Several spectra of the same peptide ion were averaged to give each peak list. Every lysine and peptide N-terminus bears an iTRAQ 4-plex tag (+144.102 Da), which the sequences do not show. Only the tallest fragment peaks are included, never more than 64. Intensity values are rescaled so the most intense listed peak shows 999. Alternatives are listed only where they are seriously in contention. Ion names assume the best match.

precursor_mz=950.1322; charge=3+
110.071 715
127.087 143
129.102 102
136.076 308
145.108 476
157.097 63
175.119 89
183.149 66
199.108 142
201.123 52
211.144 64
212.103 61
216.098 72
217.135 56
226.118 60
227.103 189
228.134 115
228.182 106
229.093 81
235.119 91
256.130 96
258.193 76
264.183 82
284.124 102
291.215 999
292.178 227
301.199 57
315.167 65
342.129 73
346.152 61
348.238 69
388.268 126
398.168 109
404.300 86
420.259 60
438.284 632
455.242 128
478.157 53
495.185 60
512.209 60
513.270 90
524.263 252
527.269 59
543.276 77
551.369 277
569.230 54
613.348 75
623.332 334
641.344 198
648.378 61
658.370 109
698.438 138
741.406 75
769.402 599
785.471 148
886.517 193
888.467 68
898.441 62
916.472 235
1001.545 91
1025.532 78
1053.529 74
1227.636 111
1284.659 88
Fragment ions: 291.22 y1; 438.28 y2; 551.37 y3; 698.44 y4; 785.47 y5; 886.52 y6; 1001.55 y7; 1227.64 y9; 1284.66 y10; 898.44 y15++; 292.18 b1; 455.24 b2; 641.34 b4; 769.40 b5; 916.47 b6; 1053.53 b7; 527.27 b7++; 524.26 b3-H2O; 623.33 b4-H2O; 264.18 a1; 613.35 a4; 741.41 a5; 888.47 a6; 1025.53 a7; 199.11 PE-CO internal; 227.10 PE internal; 228.13 VQ internal; 229.09 NN internal; 235.12 HP internal; 284.12 PEG internal; 315.17 SVQ internal; 342.13 PED internal; 398.17 PEGN internal; 512.21 PEGNN internal; 569.23 PEGNNG internal; 110.07 imm. H; 136.08 imm. Y; 145.11 intact tag
Assignment: FYSVQFHPEGNNGPEDTSFLFK (99%)
Mods: only the fixed ones
Calculated monoisotopic mass: 2847.3748 Da
Explained intensity: 79%

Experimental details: The sample was prepared from Plasmodium falciparum. Frag. method: HCD.